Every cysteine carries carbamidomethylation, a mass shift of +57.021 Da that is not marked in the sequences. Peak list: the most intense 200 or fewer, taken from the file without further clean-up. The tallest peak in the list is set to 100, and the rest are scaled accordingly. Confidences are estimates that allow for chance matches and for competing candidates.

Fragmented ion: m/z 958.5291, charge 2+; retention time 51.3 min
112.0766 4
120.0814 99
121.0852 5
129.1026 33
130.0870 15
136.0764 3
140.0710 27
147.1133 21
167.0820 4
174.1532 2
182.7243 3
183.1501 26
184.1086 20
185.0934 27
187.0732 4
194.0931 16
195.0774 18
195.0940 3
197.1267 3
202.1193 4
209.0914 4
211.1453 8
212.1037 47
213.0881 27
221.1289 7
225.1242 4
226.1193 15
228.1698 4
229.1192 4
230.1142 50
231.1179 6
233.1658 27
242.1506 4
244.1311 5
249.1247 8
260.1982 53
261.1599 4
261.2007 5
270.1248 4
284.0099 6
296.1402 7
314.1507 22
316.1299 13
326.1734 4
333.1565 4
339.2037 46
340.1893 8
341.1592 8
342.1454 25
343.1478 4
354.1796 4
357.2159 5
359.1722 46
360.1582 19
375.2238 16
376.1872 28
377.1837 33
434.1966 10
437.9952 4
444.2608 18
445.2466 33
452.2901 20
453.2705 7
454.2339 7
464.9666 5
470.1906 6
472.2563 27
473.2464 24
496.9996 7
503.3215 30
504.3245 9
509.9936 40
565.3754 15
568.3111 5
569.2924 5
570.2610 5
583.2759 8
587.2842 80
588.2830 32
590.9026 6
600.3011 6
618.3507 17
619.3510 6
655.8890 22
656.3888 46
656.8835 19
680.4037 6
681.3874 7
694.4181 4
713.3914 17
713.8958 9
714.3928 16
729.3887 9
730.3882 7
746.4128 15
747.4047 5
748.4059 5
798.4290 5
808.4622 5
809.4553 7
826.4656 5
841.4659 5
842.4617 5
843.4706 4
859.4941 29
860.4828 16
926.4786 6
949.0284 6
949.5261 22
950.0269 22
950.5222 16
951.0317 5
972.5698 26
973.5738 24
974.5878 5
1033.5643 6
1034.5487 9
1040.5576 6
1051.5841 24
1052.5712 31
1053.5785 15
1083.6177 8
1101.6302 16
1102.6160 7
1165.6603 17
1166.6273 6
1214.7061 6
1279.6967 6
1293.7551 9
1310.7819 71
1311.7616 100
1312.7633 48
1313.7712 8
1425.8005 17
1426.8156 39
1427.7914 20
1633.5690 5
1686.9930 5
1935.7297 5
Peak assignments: 147.1133 y1 +K, 260.1982 y2 +L, 375.2238 y3 +D, 503.3215 y4 +K, 618.3507 y5 +D, 746.4128 y6 +Q, 859.4941 y7 +L, 972.5698 y8 +L, 1101.6302 y9 +Q[+0.9840], 1214.7061 y10 +L, 1311.7616 y11 +P, 656.3888 y11++, 230.1142 b2 +QT, 377.1837 b3 +F, 129.1026 y1-H2O, 130.0870 y1-NH3, 357.2159 y3-H2O, 729.3887 y6-NH3, 842.4617 y7-NH3, 1083.6177 y9-H2O, 1293.7551 y11-H2O, 212.1037 b2-H2O, 213.0881 b2-NH3, 359.1722 b3-H2O, 360.1582 b3-NH3, 472.2563 b4-H2O, 473.2464 b4-NH3, 587.2842 b5-H2O, 926.4786 b8-H2O, 202.1193 a2, 949.5261 precursor-H2O++, 183.1501 internal PL-CO, 211.1453 internal PL, 221.1289 internal TF-CO, 229.1192 internal ID, 233.1658 internal FI-CO, 242.1506 internal LQ, 244.1311 internal DK, 249.1247 internal TF, 261.1599 internal FI, 326.1734 internal IDP, 340.1893 internal PLQ[+0.9840], 376.1872 internal FID, 453.2705 internal PLQ[+0.9840]L, 694.4181 internal PLQ[+0.9840]LLQ, 120.0814 imm(F), 121.0852 imm(F) iso1, 231.1179 b2 iso1, 261.2007 y2 iso1, 504.3245 y4 iso1, 588.2830 b5-H2O iso1, 619.3510 y5 iso1, 730.3882 y6-NH3 iso1, 843.4706 y7-NH3 iso1, 950.0269 precursor-H2O++ iso1, 950.5222 precursor-H2O++ iso2, 951.0317 precursor-H2O++ iso3, 973.5738 y8 iso1, 1312.7633 y11 iso1, 1313.7712 y11 iso2
Best match: QTFIDPLQ[+0.9840]LLQDKDLK (0.99)
Error: +7.0 ppm
Intensity explained: 57%
From protein: Endophilin-A3 (SH3GL3, Q99963)
Position in protein: 137-152
Organism: Homo sapiens
Observed mass: 1915.044 Da
Residues the ladder does not order: Q1-T2, I4-D5

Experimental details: The sample originates from Homo sapiens. The proteins were cleaved with trypsin. Precursors were fragmented using HCD.